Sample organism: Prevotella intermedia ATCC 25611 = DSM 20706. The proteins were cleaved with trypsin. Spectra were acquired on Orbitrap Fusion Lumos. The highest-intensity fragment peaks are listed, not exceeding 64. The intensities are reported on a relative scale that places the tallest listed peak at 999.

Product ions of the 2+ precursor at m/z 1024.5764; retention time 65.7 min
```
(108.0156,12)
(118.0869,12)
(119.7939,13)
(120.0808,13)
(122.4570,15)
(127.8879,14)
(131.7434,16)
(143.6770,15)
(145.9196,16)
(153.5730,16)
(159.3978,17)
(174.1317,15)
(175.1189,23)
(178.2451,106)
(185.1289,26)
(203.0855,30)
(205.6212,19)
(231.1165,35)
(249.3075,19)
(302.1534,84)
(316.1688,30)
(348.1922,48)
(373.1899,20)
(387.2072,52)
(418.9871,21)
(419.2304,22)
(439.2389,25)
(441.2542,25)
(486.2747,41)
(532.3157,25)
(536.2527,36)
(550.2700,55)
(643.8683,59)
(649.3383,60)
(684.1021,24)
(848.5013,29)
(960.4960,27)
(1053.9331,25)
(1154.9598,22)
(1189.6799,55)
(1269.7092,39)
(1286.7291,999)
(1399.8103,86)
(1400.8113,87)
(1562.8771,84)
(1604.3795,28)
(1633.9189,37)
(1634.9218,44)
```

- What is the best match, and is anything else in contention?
  VMALAYLPPMIAGVVLAYR (confident)

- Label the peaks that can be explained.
  1286.73  y12
1400.81  y13 isotope
1399.81  y13
302.15  b3
1562.88  y14
649.34  b6
643.87  y12 2+
1189.68  y11
387.21  MALA internal
348.19  LAY internal
1634.92  y15 isotope
486.27  b5
1269.71  y12-NH3
1633.92  y15
231.12  b2
316.17  MAL internal
203.09  MA internal
848.50  y8
185.13  AL internal
439.24  LPPM internal
175.12  y1
419.23  ALAY internal
373.19  MIAG internal

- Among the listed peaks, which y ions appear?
  y1, y8, y11, y12, y13, y14 and y15.

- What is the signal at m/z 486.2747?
  m/z 486.2747 represents b5, namely the first 5 residues (VMALA), charge 1+.

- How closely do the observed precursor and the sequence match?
  The calculated m/z comes out at 1024.5754, for an error of +1.0 ppm.